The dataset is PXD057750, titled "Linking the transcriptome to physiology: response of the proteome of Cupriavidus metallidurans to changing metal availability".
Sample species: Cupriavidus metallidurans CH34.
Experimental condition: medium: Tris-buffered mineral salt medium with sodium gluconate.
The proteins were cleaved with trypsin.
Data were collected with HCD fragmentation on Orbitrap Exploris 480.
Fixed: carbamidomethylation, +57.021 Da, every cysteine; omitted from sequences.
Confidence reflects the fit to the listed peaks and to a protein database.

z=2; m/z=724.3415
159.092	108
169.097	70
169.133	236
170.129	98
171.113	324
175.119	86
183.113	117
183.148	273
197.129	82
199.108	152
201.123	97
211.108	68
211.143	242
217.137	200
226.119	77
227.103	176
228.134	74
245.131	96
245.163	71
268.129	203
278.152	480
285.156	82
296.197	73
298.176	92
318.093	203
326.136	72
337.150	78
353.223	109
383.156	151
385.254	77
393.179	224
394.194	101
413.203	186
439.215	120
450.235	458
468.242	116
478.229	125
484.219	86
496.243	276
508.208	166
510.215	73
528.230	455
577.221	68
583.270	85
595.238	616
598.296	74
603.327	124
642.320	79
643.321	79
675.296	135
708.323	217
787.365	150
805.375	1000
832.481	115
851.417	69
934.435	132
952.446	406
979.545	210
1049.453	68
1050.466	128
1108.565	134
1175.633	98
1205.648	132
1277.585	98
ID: none found
Observed mass: 1446.668 Da